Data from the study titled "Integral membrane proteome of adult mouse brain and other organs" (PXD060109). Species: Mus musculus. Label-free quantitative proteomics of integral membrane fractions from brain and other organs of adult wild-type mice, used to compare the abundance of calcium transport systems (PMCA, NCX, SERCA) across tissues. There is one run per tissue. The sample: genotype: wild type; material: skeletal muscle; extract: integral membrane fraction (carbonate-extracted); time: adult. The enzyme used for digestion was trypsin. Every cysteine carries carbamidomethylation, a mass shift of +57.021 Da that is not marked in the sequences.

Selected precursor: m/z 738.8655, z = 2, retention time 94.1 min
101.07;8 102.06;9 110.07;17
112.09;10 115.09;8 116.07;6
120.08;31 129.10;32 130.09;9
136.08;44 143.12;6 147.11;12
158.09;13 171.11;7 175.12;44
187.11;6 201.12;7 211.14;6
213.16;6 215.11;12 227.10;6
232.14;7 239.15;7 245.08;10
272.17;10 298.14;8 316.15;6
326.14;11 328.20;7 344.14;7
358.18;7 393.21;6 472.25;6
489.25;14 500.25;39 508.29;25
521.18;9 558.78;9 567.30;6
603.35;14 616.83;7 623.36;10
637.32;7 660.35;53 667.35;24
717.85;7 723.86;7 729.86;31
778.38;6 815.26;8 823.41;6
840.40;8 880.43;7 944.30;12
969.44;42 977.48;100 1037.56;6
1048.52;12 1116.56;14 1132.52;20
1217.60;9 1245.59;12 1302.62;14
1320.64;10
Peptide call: [Formyl]-ESVRPGWEYLGR, probability 80%
Interpreted peaks:
ion	m/z
Imm-E	102.06
Imm-R-NH3	112.09
Imm-Y	136.08
internal LG-CO	143.12
y_1-NH3	158.09
internal LG	171.11
y_1	175.12
internal SV	187.11
y_2-NH3	215.11
y_2	232.14
b_2	245.08
a_3	316.15
b_3-H2O	326.14
y_3-NH3	328.20
b_3	344.14
a_4	472.25
y_8 2+	489.25
b_4	500.25
y_4	508.29
y_9-NH3 2+	558.78
y_9 2+	567.30
y_10 2+	616.83
y_5	637.32
y_11 2+	660.35
p-H2O 2+	729.86
y_6	823.41
b_7	840.40
y_7	880.43
b_8	969.44
y_8	977.48
y_9-NH3	1116.56
b_9	1132.52
a_10	1217.60
b_10	1245.59
b_11	1302.62